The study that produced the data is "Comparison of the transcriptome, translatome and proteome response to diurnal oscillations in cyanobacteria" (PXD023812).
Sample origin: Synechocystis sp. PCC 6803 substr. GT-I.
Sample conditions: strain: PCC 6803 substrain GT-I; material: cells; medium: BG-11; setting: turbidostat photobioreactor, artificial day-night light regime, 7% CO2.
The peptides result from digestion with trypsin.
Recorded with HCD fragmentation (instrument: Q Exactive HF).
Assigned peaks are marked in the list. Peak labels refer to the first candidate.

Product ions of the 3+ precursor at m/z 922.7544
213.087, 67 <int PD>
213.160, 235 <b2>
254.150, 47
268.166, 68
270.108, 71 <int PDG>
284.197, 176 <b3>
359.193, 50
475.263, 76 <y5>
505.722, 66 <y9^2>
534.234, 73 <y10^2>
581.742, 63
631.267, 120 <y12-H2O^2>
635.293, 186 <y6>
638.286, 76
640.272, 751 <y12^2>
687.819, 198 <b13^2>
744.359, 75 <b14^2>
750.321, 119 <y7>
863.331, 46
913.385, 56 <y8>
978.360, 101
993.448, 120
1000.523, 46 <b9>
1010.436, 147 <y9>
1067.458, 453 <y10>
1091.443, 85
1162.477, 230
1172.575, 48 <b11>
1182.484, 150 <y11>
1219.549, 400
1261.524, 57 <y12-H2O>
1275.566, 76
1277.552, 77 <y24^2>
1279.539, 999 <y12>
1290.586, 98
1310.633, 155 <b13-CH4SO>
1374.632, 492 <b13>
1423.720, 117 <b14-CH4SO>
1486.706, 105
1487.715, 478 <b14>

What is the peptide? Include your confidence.
VIALDM[Oxidation]RGQGDSDIPDGPYDC[Carbamidomethyl]GTAAR
Chance of being right: 0.99
Could also be: nothing close
Probably co-isolated: VTASPVAPEPGEFTDAEK [z=2] - b4 359.193, y9 993.448, y11 1219.549, y12 1290.586, y14 1486.706